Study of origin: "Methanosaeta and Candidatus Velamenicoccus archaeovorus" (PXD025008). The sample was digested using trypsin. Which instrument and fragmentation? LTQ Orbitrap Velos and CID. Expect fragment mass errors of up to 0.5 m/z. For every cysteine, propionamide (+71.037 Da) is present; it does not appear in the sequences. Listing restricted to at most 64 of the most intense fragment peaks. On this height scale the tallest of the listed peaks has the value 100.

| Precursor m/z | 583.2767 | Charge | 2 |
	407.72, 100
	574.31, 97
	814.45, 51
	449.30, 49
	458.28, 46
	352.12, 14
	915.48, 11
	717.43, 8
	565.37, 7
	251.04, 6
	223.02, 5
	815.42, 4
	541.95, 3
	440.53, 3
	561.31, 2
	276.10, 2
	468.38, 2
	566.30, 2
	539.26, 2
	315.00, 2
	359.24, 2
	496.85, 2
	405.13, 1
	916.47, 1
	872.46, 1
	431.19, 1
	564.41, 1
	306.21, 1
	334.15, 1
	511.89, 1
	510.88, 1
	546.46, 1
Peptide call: SYTPPSQETR
Confidence: very strong
Formula: C49H76N14O19
Precursor error: -1.9 ppm
Measured neutral mass: 1164.539 Da
Explained peaks:
y2+ +TR	276.10
y6+	717.43
y7+ +P	814.45
y7++	407.72
y8+ +T	915.48
y8++	458.28
b2+ +SY	251.04
b3+ +T	352.12
b4+ +P	449.30
a2+	223.02
prec-H2O++	574.31
y7+ 13C	815.42
y8+ 13C	916.47